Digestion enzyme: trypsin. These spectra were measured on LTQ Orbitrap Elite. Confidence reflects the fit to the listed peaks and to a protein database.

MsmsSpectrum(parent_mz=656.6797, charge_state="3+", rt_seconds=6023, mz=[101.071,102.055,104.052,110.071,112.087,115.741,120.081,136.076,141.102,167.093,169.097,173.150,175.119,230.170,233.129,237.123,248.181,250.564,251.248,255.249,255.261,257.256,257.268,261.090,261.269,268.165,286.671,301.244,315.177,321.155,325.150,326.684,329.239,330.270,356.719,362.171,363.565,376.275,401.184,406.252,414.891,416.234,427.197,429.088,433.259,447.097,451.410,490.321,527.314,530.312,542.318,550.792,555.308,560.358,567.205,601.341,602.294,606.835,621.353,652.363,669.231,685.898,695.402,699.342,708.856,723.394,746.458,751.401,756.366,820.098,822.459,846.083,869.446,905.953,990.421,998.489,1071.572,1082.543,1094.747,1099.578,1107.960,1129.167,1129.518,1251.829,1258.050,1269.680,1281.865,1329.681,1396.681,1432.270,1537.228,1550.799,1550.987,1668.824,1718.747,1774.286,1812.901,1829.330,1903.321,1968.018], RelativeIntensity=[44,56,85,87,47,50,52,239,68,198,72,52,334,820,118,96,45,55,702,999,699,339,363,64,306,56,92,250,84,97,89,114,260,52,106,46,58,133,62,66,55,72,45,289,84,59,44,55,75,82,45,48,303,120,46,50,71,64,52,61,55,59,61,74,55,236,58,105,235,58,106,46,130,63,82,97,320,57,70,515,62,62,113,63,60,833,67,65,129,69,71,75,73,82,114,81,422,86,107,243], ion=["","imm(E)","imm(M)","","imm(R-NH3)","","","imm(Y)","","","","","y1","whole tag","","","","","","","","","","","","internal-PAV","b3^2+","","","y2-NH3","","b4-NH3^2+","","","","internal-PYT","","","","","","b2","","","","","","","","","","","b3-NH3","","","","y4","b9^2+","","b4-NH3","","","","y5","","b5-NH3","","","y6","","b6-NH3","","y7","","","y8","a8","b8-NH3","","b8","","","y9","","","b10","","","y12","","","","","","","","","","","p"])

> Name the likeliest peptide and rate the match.
[TMT6plex]-GERPAVMEIGPYTYR (99%)

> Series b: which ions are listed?
b2, b3, b8, b9 and b10.

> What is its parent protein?
Scavenger receptor class B, member 2c (A0A3Q2CKP0), residues 80 to 94.

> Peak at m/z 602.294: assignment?
Peak at m/z 602.294, assigned y4: the last 4 residues (YTYR), charge 1+.

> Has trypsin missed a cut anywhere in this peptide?
The peptide contains none.